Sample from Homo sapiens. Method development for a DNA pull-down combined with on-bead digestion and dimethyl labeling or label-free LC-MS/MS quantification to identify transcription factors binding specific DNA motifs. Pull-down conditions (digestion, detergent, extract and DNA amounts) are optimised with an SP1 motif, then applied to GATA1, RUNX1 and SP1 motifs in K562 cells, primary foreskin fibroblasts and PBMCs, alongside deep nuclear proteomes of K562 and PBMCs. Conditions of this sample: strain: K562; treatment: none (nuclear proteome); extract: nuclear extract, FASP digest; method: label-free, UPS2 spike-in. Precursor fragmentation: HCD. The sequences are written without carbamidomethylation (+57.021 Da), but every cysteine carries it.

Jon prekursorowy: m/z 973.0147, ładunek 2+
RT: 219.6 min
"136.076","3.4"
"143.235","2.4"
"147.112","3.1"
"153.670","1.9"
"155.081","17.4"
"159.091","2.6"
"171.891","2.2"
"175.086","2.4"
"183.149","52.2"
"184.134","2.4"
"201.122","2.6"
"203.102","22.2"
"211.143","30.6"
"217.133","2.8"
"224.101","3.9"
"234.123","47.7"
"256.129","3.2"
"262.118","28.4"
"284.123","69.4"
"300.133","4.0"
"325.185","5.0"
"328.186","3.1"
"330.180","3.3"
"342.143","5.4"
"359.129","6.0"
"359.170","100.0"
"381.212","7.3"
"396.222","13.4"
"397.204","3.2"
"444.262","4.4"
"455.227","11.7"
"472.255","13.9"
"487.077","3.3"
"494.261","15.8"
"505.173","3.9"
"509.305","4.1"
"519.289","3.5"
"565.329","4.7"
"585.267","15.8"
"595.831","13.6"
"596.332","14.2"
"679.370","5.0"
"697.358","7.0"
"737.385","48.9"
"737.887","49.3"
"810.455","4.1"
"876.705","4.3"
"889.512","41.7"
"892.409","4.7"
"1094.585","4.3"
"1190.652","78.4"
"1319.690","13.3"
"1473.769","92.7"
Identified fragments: 147.112 [y(1) +K], 381.212 [y(3) +YA], 565.329 [y(5) +AI], 679.370 [y(6) +N], 889.512 [y(8) +PL], 1190.652 [y(11) +PGF], 595.831 [y(11)^2], 1319.690 [y(12) +E], 1473.769 [y(14) +PG], 737.385 [y(14)^2], 262.118 [b(2) +NF], 359.170 [b(3) +P], 472.255 [b(4) +I], 201.122 [y(2)-NH3], 342.143 [b(3)-NH3], 455.227 [b(4)-NH3], 892.409 [b(9)-NH3], 234.123 [a(2)], 444.262 [a(4)], 155.081 [int(PG)], 183.149 [int(PI-CO)], 211.143 [int(PI)], 284.123 [int(PGE)], 325.185 [int(PLN)], 396.222 [int(PLNA)], 397.204 [int(IPGE)], 494.261 [int(PIPGE)], 509.305 [int(PLNAI)], 585.267 [int(PGEPGF)], 136.076 [Y immonium], 596.332 [y(11)^2 isotope], 737.887 [y(14)^2 isotope]
Possible identities:
1) NFPIPGEPGFPLNAIYAK (confidence 99%)
Modified residues: none | Monoisotopic mass: 1944.0145 Da | Precursor error: +0.2 ppm | Backbone bonds with an ion: 10 of 17 | Protein match: Actin-related protein 2/3 complex subunit 3 (ARPC3, O15145) | Position in protein: 102-119 | Observed mass: 1944.015 Da | Residues whose order the peaks leave open: N1-F2, P5-G6, P8-F10, P11-L12, A14-I15, Y16-A17